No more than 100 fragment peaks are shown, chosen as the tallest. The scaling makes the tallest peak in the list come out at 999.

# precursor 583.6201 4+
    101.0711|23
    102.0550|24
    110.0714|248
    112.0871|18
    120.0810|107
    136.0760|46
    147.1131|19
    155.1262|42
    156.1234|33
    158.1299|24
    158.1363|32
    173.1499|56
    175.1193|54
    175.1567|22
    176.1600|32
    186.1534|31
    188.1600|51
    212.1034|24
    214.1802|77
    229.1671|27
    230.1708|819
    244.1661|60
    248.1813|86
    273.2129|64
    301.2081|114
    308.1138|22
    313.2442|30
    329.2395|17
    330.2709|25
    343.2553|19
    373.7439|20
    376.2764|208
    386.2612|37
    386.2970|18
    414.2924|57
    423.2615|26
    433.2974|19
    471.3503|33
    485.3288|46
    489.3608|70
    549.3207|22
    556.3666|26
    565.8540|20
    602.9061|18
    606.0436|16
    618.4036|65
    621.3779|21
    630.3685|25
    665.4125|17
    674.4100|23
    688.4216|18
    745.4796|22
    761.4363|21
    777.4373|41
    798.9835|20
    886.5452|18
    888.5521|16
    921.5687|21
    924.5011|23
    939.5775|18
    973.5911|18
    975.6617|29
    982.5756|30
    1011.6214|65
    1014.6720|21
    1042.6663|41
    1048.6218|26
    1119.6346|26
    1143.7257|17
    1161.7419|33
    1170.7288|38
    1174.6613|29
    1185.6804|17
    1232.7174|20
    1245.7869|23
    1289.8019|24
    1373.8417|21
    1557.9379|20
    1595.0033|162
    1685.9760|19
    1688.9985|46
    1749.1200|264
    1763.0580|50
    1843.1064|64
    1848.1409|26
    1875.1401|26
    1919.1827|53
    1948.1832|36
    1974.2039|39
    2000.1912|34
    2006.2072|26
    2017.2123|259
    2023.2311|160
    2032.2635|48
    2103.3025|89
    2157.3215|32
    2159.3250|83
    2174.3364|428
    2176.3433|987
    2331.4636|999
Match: [TMT6plex]-AIAAK[TMT6plex]EQWK[TMT6plex]ELK[TMT6plex] [very likely, 90%]
Modified residues: a TMT 6/10/11-plex tag on the N-terminus, a TMT 6/10/11-plex tag on K5, a TMT 6/10/11-plex tag on K9 and a TMT 6/10/11-plex tag on K12
Formula: C97[13C]16H187N21[15N]4O26
Calculated mass: 2330.4497 Da
Share of listed intensity explained: 37%
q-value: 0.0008
From protein: Outer kinetochore KNL1 complex subunit ZWINT (ZWINT, O95229)
Position in protein: 89-100
Neutral mass: 2330.451 Da
Residues whose order the peaks leave open: K5-E6
Interpreted peaks: 101.0711 imm Q, 102.0550 imm E, 230.1708 tag ion, 273.2129 a1, 301.2081 b1, 376.2764 y1, 386.2970 a2, 414.2924 b2, 471.3503 y2-H2O, 485.3288 b3, 489.3608 y2, 556.3666 b4, 618.4036 y3, 888.5521 y8²⁺, 975.6617 y4, 1014.6720 a6, 1042.6663 b6, 1143.7257 y5-H2O, 1161.7419 y5, 1170.7288 b7, 1289.8019 y6, 1843.1064 b10, 2331.4636 prec

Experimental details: The material is from Homo sapiens. Human iPSC-derived alveolar epithelial type 2 cells (iAEC2s) engineered with a doxycycline-inducible oncogenic KRAS G12D cassette were used to model the earliest events of lung adenocarcinoma initiation. Dox-exposed and vehicle-exposed cells were compared by TMT-labelled deep proteomics and phosphoproteomics; all eight samples were pooled in one TMT set, so every run holds both conditions. Conditions of this sample: strain: iPSC line with NKX2-1 GFP and SFTPC tdTomato reporters; material: iPSC-derived alveolar epithelial type 2 cells; genotype: doxycycline-inducible KRAS G12D in AAVS1; extract: whole proteome; tmt mix: doxycycline vs vehicle. Cleaved with trypsin. What were the spectra measured on? Q Exactive HF-X. Fragment m/z values are singly charged equivalents where a charge could be assigned, and as recorded otherwise.